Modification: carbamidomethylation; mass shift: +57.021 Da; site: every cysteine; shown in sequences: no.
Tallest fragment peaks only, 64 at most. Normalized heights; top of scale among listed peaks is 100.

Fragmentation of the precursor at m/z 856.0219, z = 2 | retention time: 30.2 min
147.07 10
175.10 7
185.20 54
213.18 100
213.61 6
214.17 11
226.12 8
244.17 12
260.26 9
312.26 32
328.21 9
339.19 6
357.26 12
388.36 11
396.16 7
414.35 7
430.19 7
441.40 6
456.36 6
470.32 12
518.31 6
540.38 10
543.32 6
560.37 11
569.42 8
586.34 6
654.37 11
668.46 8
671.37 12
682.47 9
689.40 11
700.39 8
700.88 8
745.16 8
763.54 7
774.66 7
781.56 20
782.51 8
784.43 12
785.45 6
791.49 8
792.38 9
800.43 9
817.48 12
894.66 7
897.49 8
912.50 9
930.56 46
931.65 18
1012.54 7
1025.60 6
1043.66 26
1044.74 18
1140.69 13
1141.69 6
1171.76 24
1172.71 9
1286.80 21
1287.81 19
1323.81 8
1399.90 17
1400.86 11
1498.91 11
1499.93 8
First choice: VLVLDKILQEGDKIK, 99%
Modifications: none | Formula: C78H139N19O23 | Precursor mass error: +0.1 ppm | Backbone bonds with an ion: 12 of 14 | Protein's organism: Chlamydomonas reinhardtii | Observed mass: 1710.029 Da | Residues the ladder does not order: V1-L2, G11-D12
Peak labels:
| m/z | ion |
|---|---|
| 147.07 | y1 |
| 260.26 | y2 |
| 388.36 | y3 |
| 560.37 | y5 |
| 689.40 | y6 |
| 817.48 | y7 |
| 930.56 | y8 |
| 1043.66 | y9 |
| 1171.76 | y10 |
| 586.34 | y10++ |
| 1286.80 | y11 |
| 1399.90 | y12 |
| 700.39 | y12++ |
| 1498.91 | y13 |
| 213.18 | b2 |
| 312.26 | b3 |
| 540.38 | b5 |
| 668.46 | b6 |
| 781.56 | b7 |
| 894.66 | b8 |
| 1323.81 | b12 |
| 543.32 | y5-NH3 |
| 671.37 | y6-H2O |
| 800.43 | y7-NH3 |
| 912.50 | y8-H2O |
| 1025.60 | y9-H2O |
| 763.54 | b7-H2O |
| 185.20 | a2 |
| 782.51 | b7 isotope |
| 931.65 | y8 isotope |
| 1044.74 | y9 isotope |
| 1172.71 | y10 isotope |
| 1287.81 | y11 isotope |
| 1400.86 | y12 isotope |
| 1499.93 | y13 isotope |

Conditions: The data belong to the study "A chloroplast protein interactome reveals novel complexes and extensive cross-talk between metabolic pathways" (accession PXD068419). The biological source of the sample is Chlamydomonas reinhardtii. Proteins were proteolysed with trypsin. Note that the instrument was Orbitrap Fusion Lumos. Low-resolution MS/MS; allow 0.5 m/z on fragment masses.